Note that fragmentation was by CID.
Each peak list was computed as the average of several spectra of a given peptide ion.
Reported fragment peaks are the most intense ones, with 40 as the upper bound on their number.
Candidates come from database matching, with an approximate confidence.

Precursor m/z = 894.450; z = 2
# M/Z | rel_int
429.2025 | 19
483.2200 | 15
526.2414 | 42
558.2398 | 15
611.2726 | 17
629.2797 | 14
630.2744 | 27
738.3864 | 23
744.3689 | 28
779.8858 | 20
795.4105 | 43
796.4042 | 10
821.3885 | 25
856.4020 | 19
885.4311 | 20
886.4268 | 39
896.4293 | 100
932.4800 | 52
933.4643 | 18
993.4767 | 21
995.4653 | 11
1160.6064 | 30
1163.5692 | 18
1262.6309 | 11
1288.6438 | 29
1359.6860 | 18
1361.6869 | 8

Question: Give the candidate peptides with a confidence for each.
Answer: {"TGAAQAEGGIHGLVSYEK": "99%"}

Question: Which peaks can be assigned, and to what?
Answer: b5 at 429.2025 | b6-NH3 at 483.2200 | y4 at 526.2414 | b7-H2O at 611.2726 | b7 at 629.2797 | y6 at 738.3864 | y14++ at 744.3689 | y15++ at 779.8858 | y7 at 795.4105 | y7 13C at 796.4042 | b17++ at 821.3885 | b10 at 856.4020 | precursor-H2O++ at 885.4311 | y8 at 932.4800 | b11 at 993.4767 | b13 at 1163.5692 | b14 at 1262.6309 | y12 at 1288.6438 | y13 at 1359.6860

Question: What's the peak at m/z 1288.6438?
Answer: At m/z 1288.6438 the ion is y12, which denotes the last 12 residues (EGGIHGLVSYEK), charge 1+.